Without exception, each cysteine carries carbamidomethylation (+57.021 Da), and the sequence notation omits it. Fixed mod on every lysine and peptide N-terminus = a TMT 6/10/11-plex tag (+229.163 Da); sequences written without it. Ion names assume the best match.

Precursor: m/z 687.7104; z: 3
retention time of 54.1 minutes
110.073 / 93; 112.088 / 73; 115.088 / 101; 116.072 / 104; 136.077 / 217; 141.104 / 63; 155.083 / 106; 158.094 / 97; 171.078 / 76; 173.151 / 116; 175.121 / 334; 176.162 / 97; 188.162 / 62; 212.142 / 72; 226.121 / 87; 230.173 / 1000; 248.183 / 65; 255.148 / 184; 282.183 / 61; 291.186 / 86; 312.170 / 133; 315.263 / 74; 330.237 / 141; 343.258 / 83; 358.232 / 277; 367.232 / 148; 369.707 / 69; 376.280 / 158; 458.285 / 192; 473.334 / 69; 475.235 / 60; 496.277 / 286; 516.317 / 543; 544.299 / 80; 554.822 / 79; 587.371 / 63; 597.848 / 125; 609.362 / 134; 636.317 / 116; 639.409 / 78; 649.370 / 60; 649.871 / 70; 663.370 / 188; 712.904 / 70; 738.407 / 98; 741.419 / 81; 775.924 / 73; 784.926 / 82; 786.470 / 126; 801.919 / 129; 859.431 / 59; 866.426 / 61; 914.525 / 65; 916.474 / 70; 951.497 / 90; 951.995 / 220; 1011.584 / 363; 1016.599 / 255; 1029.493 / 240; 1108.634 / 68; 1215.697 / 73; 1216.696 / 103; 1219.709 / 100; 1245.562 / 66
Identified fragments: 175.121 y1 +R, 587.371 y4 +LLW, 786.470 y6 +AQ, 914.525 y7 +Q, 1011.584 y8 +P, 1108.634 y9 +P, 554.822 y9++, 367.232 b1 +H, 496.277 b2 +E, 609.362 b3 +I, 738.407 b4 +E, 369.707 b4++, 158.094 y1-NH3, 110.073 immonium H, 112.088 immonium R-NH3, 230.173 whole tag
Best match: HEIEGTGPPQAQLLWR, probability 0.90
Modifications: only the fixed ones
Elemental formula: C90[13C]4H146N25[15N]O26
Precursor mass error: +4.2 ppm
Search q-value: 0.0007
Neutral mass: 2060.109 Da
Likely co-fragmented peptide: IDKTDYMVGSYGPR/3 at m/z 687.37, with 458.285 b2, 636.317 y6, 866.426 y8, 1029.493 y9, 1245.562 y11

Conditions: Sample conditions: organism: Mus musculus; material: skin; treatment: vehicle (propylene glycol, ethanol, water); time: 1 week; fraction: 4. Proteins were cut into peptides with trypsin. Run on Q Exactive, fragmented with HCD.